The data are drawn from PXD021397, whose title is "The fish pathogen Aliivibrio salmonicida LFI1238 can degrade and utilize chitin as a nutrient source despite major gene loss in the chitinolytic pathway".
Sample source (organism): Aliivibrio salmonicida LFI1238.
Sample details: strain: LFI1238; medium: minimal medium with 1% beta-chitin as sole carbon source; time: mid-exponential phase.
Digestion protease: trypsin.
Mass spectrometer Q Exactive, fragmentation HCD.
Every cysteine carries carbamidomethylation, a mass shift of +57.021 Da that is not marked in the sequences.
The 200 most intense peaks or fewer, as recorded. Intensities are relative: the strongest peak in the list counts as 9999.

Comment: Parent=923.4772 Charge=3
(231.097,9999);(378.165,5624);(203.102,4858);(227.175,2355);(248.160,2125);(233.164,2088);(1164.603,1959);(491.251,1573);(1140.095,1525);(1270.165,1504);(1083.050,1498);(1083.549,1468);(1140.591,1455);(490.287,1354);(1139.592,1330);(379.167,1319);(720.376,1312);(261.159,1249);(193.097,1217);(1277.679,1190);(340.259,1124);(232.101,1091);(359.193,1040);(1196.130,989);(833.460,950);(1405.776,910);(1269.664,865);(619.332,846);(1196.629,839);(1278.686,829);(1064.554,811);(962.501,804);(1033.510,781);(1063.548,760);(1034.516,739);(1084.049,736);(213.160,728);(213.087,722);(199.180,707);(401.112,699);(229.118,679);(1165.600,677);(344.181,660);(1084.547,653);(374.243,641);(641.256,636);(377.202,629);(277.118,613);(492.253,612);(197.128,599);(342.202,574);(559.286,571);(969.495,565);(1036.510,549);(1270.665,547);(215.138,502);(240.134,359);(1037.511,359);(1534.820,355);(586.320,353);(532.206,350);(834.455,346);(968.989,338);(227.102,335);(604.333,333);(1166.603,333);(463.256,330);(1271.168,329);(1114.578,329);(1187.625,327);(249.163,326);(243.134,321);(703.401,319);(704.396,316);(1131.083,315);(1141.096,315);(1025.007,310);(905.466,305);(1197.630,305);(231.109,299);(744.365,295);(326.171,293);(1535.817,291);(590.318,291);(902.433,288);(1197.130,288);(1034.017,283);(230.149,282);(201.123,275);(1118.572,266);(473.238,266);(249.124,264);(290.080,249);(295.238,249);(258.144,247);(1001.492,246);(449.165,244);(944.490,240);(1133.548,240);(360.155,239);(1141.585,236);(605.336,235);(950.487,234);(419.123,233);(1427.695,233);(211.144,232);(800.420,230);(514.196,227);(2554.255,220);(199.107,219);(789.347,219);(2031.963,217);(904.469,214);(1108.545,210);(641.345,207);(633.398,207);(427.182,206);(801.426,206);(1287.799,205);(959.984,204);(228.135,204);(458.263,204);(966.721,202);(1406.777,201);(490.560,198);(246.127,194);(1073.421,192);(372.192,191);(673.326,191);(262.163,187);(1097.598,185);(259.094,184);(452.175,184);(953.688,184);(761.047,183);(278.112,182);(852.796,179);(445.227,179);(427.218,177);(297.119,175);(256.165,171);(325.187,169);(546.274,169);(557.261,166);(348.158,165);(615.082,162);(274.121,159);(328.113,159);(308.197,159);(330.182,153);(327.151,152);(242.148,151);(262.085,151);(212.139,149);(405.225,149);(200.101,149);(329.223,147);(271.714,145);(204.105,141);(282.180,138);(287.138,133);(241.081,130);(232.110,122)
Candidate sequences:
#1 TEFILVEECIEKLTTELTELETK [0.99]
PTMs: only the fixed ones | Calculated mass: 2767.4089 Da | Error: +0.3 ppm | Share of listed intensity explained: 80% | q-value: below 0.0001 | Neutral mass: 2767.410 Da | Order taken from the database: T1-E2, C9-I10, T22-K23
What each peak is: 248.160 = y2; 377.202 = y3; 490.287 = y4; 619.332 = y5; 720.376 = y6; 833.460 = y7; 962.501 = y8; 1063.548 = y9; 1164.603 = y10; 1277.679 = y11; 1405.776 = y12; 1534.820 = y13; 904.469 = y15(2+); 968.989 = y16(2+); 1033.510 = y17(2+); 1083.050 = y18(2+); 1139.592 = y19(2+); 1196.130 = y20(2+); 1269.664 = y21(2+); 231.097 = b2; 378.165 = b3; 491.251 = b4; 604.333 = b5; 703.401 = b6; 230.149 = y2-H2O; 359.193 = y3-H2O; 944.490 = y8-H2O; 213.087 = b2-H2O; 360.155 = b3-H2O; 473.238 = b4-H2O; 586.320 = b5-H2O; 203.102 = a2; 463.256 = a4; 197.128 = int LT-H2O; 199.180 = int IL-CO; 201.123 = int VE-CO; 213.160 = int LV; 215.138 = int LT; 227.175 = int IL; 229.118 = int VE; 233.164 = int FI-CO; 240.134 = int EK-H2O; 241.081 = int EE-H2O; 243.134 = int IE; 246.127 = int CI-CO; 249.124 = int EF-CO; 258.144 = int EK; 259.094 = int EE; 261.159 = int FI; 262.085 = int EC-CO; 274.121 = int CI; 277.118 = int EF; 290.080 = int EC; 326.171 = int TEL-H2O; 342.202 = int LVE; 344.181 = int TEL; 374.243 = int FIL; 401.112 = int EEC-H2O; 419.123 = int EEC; 445.227 = int LTTE; 532.206 = int EECI; 204.105 = a2 M+1; 232.101 = b2 M+1; 249.163 = y2 M+1; 262.163 = int FI M+1; 379.167 = b3 M+1; 492.253 = b4 M+1; 605.336 = b5 M+1; 969.495 = y16(2+) M+1; 1034.017 = y17(2+) M+1; 1064.554 = y9 M+1; 1083.549 = y18(2+) M+1; 1084.049 = y18(2+) M+2; 1084.547 = y18(2+) M+3; 1140.095 = y19(2+) M+1; 1140.591 = y19(2+) M+2; 1141.096 = y19(2+) M+3; 1165.600 = y10 M+1; 1166.603 = y10 M+2; 1196.629 = y20(2+) M+1; 1197.130 = y20(2+) M+2; 1197.630 = y20(2+) M+3; 1270.165 = y21(2+) M+1; 1270.665 = y21(2+) M+2; 1271.168 = y21(2+) M+3; 1278.686 = y11 M+1; 1406.777 = y12 M+1; 1535.817 = y13 M+1